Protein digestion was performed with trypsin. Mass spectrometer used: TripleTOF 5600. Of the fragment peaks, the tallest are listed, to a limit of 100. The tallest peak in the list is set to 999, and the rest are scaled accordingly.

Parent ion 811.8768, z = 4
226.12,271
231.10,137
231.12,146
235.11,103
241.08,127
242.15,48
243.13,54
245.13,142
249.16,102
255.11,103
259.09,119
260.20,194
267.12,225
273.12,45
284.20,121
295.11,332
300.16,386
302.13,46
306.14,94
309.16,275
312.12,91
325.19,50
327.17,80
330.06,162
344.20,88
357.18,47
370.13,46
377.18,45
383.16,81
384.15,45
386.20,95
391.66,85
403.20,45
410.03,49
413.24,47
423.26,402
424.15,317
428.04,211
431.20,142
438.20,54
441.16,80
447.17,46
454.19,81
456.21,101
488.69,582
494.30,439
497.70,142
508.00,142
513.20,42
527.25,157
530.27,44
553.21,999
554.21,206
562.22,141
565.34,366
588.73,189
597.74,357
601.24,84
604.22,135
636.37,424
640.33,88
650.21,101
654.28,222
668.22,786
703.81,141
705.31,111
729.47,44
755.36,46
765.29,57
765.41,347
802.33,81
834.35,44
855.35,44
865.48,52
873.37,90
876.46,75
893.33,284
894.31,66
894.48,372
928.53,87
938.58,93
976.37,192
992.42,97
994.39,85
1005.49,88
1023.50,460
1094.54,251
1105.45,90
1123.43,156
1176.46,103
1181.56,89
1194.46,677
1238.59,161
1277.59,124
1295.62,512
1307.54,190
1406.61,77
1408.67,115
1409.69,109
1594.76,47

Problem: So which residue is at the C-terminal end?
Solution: Lysine, i.e. K.

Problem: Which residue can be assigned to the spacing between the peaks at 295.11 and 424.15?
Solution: Observed difference: 129.04. Matching residue: glutamate (E). Residue mass: 129.04.

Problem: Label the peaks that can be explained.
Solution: [(226.12, "int(PQ)"), (231.10, "int(TE)"), (231.12, "int(VM)"), (235.11, "int(AY)"), (241.08, "int(EE-H2O)"), (243.13, "int(EI)"), (245.13, "int(MI)"), (259.09, "int(EE)"), (260.20, "y2"), (267.12, "a2"), (273.12, "int(GGSA)"), (284.20, "int(AIV)"), (295.11, "b2"), (300.16, "int(IGE)"), (306.14, "int(AAY)"), (309.16, "int(PQT-H2O)"), (327.17, "int(PQT)"), (344.20, "int(IVM)"), (357.18, "int(GEIG)"), (377.18, "int(AAAY)"), (413.24, "int(EAIV)"), (423.26, "y3"), (424.15, "b3"), (431.20, "int(MIGE)"), (456.21, "int(PQTE)"), (494.30, "y4"), (527.25, "int(PQTEA)"), (565.34, "y5"), (604.22, "b5-CH4SO"), (636.37, "y6"), (640.33, "int(PQTEAI)"), (650.21, "b5-H2O"), (668.22, "b5"), (765.41, "y7"), (893.33, "b7"), (976.37, "b8-H2O"), (994.39, "b8"), (1005.49, "y9-H2O"), (1023.50, "y9"), (1094.54, "y10"), (1123.43, "b9"), (1176.46, "b10-H2O"), (1181.56, "y11"), (1194.46, "b10"), (1238.59, "y12"), (1277.59, "y13-H2O"), (1295.62, "y13"), (1307.54, "b11"), (1406.61, "b12"), (1594.76, "y16")]

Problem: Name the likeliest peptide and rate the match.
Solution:
1. M[Oxidation]FEEDPQTEAIVMIGEIGGSAEEEAAAYIK	99%

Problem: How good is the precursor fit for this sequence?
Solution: Error in ppm: -1.8 (calculated m/z 811.8783).

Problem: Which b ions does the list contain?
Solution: b2, b3, b5, b7, b8, b9, b10, b11 and b12.